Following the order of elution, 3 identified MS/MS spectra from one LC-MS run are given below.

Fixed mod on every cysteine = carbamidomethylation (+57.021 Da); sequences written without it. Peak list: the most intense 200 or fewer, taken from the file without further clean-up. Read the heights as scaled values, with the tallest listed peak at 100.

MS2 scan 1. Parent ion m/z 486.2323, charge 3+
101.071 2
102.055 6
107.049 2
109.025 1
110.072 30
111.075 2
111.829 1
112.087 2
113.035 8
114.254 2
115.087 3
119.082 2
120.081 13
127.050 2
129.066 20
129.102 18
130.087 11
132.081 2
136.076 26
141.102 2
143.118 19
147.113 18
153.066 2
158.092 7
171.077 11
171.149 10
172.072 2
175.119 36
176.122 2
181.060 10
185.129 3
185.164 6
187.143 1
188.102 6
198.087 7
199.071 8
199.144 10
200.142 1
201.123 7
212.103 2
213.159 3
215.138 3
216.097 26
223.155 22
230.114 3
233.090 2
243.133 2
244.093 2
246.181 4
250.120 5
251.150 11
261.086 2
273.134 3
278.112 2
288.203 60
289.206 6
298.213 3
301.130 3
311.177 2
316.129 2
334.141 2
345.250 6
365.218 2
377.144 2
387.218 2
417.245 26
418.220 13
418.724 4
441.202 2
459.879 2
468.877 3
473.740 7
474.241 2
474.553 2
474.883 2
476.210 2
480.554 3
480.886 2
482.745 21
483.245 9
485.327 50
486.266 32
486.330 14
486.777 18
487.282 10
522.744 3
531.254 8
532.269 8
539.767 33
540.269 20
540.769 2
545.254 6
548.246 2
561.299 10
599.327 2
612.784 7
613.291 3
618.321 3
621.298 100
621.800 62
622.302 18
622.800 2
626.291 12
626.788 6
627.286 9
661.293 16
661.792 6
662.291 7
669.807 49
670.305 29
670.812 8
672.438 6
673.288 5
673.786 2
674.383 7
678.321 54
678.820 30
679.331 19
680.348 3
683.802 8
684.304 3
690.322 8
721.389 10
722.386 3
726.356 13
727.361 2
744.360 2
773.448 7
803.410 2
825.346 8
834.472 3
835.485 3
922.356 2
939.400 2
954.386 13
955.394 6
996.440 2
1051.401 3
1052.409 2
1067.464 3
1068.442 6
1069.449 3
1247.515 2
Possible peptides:
#1 TNYNERFDEIR [almost certain]
Error: +0.6 ppm
Precursor neutral mass: 1455.675 Da
Fragment assignments: 621.298 [y9^2], 621.800 [y9^2 13C], 288.203 [y2], 678.321 [y10^2], 669.807 [y10-NH3^2], 175.119 [y1], 539.767 [y8^2], 678.820 [y10^2 13C], 670.305 [y10-NH3^2 13C], 417.245 [y3], 136.076 [imm(Y)], 216.097 [b2], 482.745 [y7^2], 540.269 [y8^2 13C], 622.302 [y9^2 13C2], 120.081 [imm(F)], 418.220 [y6^2], 483.245 [y7^2 13C], 670.812 [y10-NH3^2 13C2], 531.254 [y8-NH3^2], 199.071 [b2-NH3], 532.269 [y4], 198.087 [b2-H2O], 612.784 [y9-NH3^2], 473.740 [y7-H2O^2], 158.092 [y1-NH3], 102.055 [imm(E)], 289.206 [y2 13C], 188.102 [a2], 250.120 [int(NY-CO)], 418.724 [y6^2 13C], 613.291 [y9-NH3^2 13C], 215.138 [int(EI-CO)], 480.554 [precursor-NH3^3], 540.769 [y8^2 13C2], 622.800 [y9^2 13C3], 112.087 [imm(R-NH3)], 278.112 [int(NY)], 474.241 [y7-H2O^2 13C], 243.133 [int(EI)], 548.246 [int(ERFD)], 480.886 [precursor-NH3^3 13C], 176.122 [y1 13C], 244.093 [int(NE)]

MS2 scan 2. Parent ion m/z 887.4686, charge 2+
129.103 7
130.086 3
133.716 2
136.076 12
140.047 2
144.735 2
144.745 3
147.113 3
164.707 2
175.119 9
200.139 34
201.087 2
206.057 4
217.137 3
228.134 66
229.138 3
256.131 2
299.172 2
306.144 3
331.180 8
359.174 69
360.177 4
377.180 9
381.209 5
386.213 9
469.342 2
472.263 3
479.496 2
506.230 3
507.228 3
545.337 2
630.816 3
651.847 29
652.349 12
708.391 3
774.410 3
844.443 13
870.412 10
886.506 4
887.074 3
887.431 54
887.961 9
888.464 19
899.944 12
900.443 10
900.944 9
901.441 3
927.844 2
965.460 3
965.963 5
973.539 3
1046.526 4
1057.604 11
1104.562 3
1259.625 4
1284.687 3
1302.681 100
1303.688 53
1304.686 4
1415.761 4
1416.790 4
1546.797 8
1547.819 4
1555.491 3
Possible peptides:
#1 NIMIPTMENLNVTKR [highly likely]
Error: -2.9 ppm
Precursor neutral mass: 1772.923 Da
Fragment assignments: 1302.681 [y11], 359.174 [b3], 228.134 [b2], 1303.688 [y11 13C], 200.139 [a2], 651.847 [y11^2], 652.349 [y11^2 13C], 175.119 [y1], 331.180 [a3], 1546.797 [y13], 1304.686 [y11 13C2], 1415.761 [y12], 360.177 [b3 13C], 1104.562 [y9], 708.391 [y12^2], 472.263 [b4], 973.539 [y8], 1284.687 [y11-H2O], 229.138 [b2 13C]

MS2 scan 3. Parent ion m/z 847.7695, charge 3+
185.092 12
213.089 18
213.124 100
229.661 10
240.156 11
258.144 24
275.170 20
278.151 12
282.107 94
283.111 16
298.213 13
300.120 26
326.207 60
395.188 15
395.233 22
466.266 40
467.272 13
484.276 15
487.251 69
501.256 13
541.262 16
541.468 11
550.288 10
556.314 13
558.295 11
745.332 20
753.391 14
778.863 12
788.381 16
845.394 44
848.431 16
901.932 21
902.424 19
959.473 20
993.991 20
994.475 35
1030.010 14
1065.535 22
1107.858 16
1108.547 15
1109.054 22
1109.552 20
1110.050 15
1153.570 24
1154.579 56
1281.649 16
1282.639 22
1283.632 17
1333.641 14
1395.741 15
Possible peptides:
#1 [+42.0106]-AVLSAAALLDELMGSDRDLAPDQK [highly likely]
Error: +2.9 ppm
Precursor neutral mass: 2540.287 Da
Fragment assignments: 213.124 [b2], 487.251 [y4], 326.207 [b3], 845.394 [y15^2], 466.266 [b5-H2O], 258.144 [y2-NH3], 1109.054 [y21^2 13C], 395.233 [b4-H2O], 901.932 [y16^2], 275.170 [y2], 1109.552 [y21^2 13C2], 993.991 [y18^2], 213.089 [int(PD)], 541.262 [y5-NH3], 1110.050 [y21^2 13C3], 1108.547 [y21^2], 484.276 [b5], 298.213 [a3], 467.272 [b5-H2O 13C], 185.092 [int(PD-CO)]

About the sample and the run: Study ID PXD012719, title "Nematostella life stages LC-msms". Organism(s): Nematostella vectensis. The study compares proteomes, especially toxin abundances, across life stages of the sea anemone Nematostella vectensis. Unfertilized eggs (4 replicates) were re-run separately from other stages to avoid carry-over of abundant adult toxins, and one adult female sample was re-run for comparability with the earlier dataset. Eggs dejellied with cysteine; lysis in 8 M urea/ammonium bicarbonate, DTT/iodoacetamide, trypsin digestion, C18 StageTip desalting; nanoUHPLC 180-min gradient on 50 cm PepMap C18, Q Exactive Plus, data-dependent top-15 HCD. The protease used was trypsin. Peptide fragmentation: HCD.